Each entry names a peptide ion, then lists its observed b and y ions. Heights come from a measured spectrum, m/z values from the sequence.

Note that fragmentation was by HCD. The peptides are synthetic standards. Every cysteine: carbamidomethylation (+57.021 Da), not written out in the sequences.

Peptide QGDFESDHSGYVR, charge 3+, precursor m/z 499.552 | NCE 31
175.119  0.75 = y1
186.087  0.06 = b2
219.129  0.02 = y3(2+)
274.187  0.06 = y2
291.156  0.04 = y5(2+)
301.114  0.01 = b3
359.685  0.64 = y6(2+)
417.199  0.29 = y7(2+)
437.251  0.10 = y3
458.675  0.03 = b8(2+)
460.715  0.96 = y8(2+)
494.272  0.50 = y4
502.191  0.01 = b9(2+)
525.236  0.60 = y9(2+)
577.225  0.02 = b5
581.304  1.00 = y5
598.770  0.44 = y10(2+)
612.234  0.01 = b11(2+)
656.284  0.11 = y11(2+)
684.794  0.19 = y12(2+)
718.363  0.24 = y6
779.284  0.01 = b7
833.390  0.14 = y7
920.422  0.15 = y8
1049.465  0.04 = y9

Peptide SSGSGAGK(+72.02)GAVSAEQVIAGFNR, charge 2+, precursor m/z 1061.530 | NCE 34
175.071  0.02 = b2
175.119  0.14 = y1
232.093  0.02 = b3
289.162  0.10 = y2
319.125  0.01 = b4
376.146  0.02 = b5
436.230  0.05 = y3
447.183  0.05 = b6
493.252  0.39 = y4
504.205  0.01 = b7
564.289  0.55 = y5
677.373  0.37 = y6
704.321  0.04 = b8
761.342  0.02 = b9
776.441  0.16 = y7
832.380  0.06 = b10
904.500  0.24 = y8
931.448  0.03 = b11
974.474  0.01 = b21(2+)
1018.480  0.01 = b12
1033.542  0.22 = y9
1089.517  0.01 = b13
1104.580  0.27 = y10
1191.612  1.00 = y11
1290.680  0.49 = y12
1361.717  0.26 = y13
1418.739  0.94 = y14
1618.855  0.09 = y15
1675.876  0.22 = y16
1746.913  0.04 = y17
1803.935  0.02 = y18

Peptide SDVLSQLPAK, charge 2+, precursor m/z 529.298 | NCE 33
147.113  0.29 = y1
203.066  0.37 = b2
218.150  0.08 = y2
302.135  0.37 = b3
315.203  1.00 = y3
415.219  0.04 = b4
428.287  0.18 = y4
502.251  0.01 = b5
556.345  0.08 = y5
630.309  0.01 = b6
643.377  0.88 = y6
756.461  0.67 = y7
855.530  0.16 = y8
970.557  0.01 = y9